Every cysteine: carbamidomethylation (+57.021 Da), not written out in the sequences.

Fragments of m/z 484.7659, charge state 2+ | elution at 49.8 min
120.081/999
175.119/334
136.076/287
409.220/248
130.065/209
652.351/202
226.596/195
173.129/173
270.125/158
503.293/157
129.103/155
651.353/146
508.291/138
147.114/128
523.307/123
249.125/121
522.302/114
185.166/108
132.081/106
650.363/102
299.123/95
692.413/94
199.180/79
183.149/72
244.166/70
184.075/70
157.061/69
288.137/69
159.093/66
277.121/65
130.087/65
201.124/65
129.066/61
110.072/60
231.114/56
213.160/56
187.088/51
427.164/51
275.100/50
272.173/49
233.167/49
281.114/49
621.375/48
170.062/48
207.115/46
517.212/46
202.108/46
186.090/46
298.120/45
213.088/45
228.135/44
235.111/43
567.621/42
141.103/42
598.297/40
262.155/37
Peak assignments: y1 = 175.119, y2 = 262.155, y3 = 409.220, y4 = 508.291, y5 = 621.375, y6 = 692.413, b2 = 277.121, a2 = 249.125, immonium F = 120.081
Peptide candidates:
- EFALVFSR [99%]
Calculated mass: 967.5127 Da; Bonds covered: 6 of 7; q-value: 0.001; Residues whose order the peaks leave open: E1-F2

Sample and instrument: Sampled organism(s): Arabidopsis thaliana. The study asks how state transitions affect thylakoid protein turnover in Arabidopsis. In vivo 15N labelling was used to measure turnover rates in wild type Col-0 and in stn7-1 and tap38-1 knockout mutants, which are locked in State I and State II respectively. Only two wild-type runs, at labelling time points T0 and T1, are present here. Sample conditions: strain: Col-0; genotype: wild type; treatment: 15N metabolic labelling. Protease for the digest: trypsin. Instrument = Orbitrap Exploris 240; fragmentation = HCD.